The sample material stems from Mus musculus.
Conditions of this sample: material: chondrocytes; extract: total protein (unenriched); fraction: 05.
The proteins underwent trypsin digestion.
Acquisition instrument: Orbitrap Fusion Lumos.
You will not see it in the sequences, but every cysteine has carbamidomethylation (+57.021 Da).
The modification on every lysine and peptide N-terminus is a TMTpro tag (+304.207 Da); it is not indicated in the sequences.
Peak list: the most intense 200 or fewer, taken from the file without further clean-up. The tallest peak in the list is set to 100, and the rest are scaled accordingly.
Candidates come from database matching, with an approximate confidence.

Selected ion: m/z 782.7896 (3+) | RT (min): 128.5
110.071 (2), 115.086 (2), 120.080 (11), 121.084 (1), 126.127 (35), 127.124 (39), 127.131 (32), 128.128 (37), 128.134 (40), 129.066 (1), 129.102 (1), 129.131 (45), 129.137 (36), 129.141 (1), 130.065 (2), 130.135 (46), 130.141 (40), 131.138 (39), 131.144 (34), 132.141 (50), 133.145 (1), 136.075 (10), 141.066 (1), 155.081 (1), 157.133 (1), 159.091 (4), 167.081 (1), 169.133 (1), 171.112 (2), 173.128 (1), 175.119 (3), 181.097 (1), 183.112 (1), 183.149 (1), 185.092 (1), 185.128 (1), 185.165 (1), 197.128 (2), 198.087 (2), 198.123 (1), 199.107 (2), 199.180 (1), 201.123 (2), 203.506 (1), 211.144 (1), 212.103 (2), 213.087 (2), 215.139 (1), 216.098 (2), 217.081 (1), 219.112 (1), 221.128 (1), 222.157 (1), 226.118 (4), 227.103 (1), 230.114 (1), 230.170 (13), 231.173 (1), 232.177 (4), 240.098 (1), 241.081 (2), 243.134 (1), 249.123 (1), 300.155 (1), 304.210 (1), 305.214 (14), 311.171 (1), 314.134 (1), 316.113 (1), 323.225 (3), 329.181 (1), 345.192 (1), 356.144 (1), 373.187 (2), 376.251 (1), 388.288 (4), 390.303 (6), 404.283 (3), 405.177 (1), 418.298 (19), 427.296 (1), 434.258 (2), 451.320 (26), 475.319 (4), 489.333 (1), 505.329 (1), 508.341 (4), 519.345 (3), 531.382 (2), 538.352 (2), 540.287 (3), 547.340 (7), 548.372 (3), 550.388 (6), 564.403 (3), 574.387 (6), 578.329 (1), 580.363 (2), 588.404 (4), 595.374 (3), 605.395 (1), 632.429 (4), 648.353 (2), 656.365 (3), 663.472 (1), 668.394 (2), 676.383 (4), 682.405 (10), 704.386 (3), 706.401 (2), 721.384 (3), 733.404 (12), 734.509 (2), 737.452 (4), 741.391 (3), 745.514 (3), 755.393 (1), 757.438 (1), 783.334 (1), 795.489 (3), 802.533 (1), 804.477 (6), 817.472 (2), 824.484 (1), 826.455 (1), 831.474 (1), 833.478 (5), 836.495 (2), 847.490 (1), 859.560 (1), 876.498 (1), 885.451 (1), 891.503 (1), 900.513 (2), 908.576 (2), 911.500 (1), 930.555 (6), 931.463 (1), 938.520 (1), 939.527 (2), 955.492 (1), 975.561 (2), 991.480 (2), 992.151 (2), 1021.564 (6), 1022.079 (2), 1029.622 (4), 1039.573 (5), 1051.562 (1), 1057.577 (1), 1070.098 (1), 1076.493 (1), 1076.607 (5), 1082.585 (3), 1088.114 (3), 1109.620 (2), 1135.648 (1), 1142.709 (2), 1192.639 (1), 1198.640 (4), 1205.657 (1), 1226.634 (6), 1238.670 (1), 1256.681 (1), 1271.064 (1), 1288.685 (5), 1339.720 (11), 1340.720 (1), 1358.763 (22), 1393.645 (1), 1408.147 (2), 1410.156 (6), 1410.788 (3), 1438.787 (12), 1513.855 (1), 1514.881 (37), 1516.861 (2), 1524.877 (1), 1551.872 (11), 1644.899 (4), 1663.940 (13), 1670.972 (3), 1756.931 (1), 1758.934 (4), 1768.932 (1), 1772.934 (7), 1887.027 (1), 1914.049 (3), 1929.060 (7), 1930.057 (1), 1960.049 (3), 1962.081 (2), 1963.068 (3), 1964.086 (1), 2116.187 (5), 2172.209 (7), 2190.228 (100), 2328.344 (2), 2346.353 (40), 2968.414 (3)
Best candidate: unknown
Neutral mass: 2345.347 Da